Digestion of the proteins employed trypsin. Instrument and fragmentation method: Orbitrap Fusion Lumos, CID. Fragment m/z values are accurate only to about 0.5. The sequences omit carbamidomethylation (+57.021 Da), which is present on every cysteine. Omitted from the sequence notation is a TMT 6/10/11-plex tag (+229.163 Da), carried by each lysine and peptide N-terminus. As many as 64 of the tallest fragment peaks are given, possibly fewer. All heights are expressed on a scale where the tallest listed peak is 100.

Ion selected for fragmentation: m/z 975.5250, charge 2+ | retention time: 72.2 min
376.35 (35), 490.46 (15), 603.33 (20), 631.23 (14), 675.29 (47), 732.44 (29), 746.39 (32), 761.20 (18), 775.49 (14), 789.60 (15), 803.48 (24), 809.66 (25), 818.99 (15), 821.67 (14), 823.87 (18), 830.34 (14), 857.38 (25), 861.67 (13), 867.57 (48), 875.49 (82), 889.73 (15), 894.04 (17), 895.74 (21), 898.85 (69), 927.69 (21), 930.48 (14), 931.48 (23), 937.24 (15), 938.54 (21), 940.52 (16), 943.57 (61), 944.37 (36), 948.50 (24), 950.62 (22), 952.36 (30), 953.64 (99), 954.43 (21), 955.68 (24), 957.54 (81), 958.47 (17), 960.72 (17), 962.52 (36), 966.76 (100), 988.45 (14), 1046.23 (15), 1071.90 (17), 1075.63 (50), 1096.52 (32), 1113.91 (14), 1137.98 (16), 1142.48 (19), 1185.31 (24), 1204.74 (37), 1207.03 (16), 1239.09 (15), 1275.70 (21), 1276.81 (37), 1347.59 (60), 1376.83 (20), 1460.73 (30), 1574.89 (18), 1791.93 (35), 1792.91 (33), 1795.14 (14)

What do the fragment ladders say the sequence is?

Precursor m/z = 975.5250, charge = 2+, neutral mass = 1949.035 Da.

We read the y series from the C-terminus, starting from water plus a proton (19.018):
y1 376.35: +357.33 = K(+229.16)
y2 490.46: +114.11 = N
y3 603.33: +112.87 = L/I
y4 732.44: +129.11 = E
y5 861.67: +129.23 = E
y6 962.52: +100.85 = T
y7 1075.63: +113.11 = L/I
y8 1204.74: +129.11 = E
y9 1275.70: +70.96 = A
y10 1376.83: +101.13 = T
The whole peptide (MH+) lies 573.21 above the last y ion, matching a gap of unknown composition

Take a proton (1.007) as the start and read the b series from the N-terminus:
b 675.29: +674.28 = a gap of unknown composition
b 746.39: +71.10 = A
b 875.49: +129.10 = E
b 988.45: +112.96 = L/I
b 1347.59: +359.14 = a gap of unknown composition
b 1460.73: +113.14 = L/I
Whole peptide (MH+, less water) minus the last b ion: 471.30 = tentatively K(+229.16) + N, order unknown

The steps fix [573.21 Da]TAELTEELNK, where a mass stands for residues that they leave open. Read L as L or I.

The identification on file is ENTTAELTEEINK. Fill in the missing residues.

573.21 = [+229.1629]-ENT (calculated 573.296)
Calculated mass 1949.036 Da; observed 1949.035 Da.

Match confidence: 99%
Fragment matches: 376.35 [y1], 490.46 [y2], 603.33 [y3], 675.29 [b4], 732.44 [y4], 746.39 [b5], 857.38 [b6-H2O], 861.67 [y5], 875.49 [b6], 962.52 [y6], 966.76 [precursor-H2O++], 988.45 [b7], 1075.63 [y7], 1204.74 [y8], 1275.70 [y9], 1347.59 [b10], 1376.83 [y10], 1460.73 [b11], 1574.89 [b12 or y12-NH3]